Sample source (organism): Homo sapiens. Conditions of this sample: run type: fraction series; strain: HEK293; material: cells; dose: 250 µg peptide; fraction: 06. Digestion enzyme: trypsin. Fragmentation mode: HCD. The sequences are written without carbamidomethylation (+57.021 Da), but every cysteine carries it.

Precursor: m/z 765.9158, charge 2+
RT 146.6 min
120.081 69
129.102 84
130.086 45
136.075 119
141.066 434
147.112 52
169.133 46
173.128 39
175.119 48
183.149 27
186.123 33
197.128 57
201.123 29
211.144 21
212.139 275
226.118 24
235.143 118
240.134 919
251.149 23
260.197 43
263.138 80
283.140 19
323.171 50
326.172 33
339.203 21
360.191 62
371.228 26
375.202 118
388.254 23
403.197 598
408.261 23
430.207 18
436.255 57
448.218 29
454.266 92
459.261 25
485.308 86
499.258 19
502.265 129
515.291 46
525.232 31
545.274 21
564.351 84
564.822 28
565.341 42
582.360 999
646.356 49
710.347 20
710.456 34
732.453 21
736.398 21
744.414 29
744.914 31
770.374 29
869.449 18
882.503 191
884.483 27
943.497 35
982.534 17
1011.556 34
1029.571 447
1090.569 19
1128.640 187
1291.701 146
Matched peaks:
- 147.112: y1 +K
- 260.197: y2 +L
- 388.254: y3 +Q
- 485.308: y4 +P
- 582.360: y5 +P
- 710.456: y6 +K
- 882.503: y8 +DG
- 1029.571: y9 +F
- 515.291: y9^2+
- 1128.640: y10 +V
- 564.822: y10^2+
- 1291.701: y11 +Y
- 646.356: y11^2+
- 141.066: b1 +[Carbamyl]-P
- 240.134: b2 +V
- 403.197: b3 +Y
- 502.265: b4 +V
- 129.102: y1-H2O
- 130.086: y1-NH3
- 371.228: y3-NH3
- 1011.556: y9-H2O
- 212.139: a2
- 375.202: a3
- 186.123: internal GK
- 226.118: internal PQ
- 235.143: internal VY-CO
- 263.138: internal VY
- 323.171: internal PPQ
- 339.203: internal PQL
- 436.255: internal PPQL
- 448.218: internal FDGK
- 525.232: internal YVFD
- 120.081: imm. F
- 136.075: imm. Y
Assignment: [Carbamyl]-PVYVFDGKPPQLK
ID confidence: confident, 99%
Modified residues: carbamylation on the N-terminus; Molecular formula: C73H111N17O19; Calculated mass: 1529.8242 Da; Matched intensity: 85%; Backbone bonds with an ion: 11 of 12; Protein match: Flap endonuclease 1 (FEN1, P39748)